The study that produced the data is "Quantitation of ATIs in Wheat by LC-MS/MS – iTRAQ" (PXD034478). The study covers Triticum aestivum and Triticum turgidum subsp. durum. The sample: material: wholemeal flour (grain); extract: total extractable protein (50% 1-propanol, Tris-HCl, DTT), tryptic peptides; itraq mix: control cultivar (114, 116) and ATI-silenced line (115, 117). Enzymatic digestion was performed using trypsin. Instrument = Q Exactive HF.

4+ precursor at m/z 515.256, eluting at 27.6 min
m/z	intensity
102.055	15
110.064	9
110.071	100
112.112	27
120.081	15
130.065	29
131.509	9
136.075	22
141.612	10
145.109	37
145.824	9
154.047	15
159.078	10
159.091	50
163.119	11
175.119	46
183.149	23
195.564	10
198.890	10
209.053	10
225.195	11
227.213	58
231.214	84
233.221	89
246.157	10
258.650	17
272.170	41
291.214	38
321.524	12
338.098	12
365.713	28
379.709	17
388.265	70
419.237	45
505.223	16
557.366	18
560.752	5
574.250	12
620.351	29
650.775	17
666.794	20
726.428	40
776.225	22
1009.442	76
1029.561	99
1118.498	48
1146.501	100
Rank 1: REASEGGQGHHWPLPPFR
Match probability: 85%
PTMs: none; Chemical formula: C92H132N30O25; Calculated monoisotopic mass: 2056.9980 Da; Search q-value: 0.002; Stretches of unproven order: R1-H10, P13-L14, P16-F17
Explained peaks:
m/z 102.055: imm. E
m/z 110.071: imm. H
m/z 120.081: imm. F
m/z 159.091: imm. W
m/z 175.119: y1
m/z 258.650: y4(2+)
m/z 419.237: y3
m/z 505.223: b10(2+)
m/z 666.794: b12(2+)
m/z 726.428: y6
m/z 1009.442: b10
m/z 1146.501: b11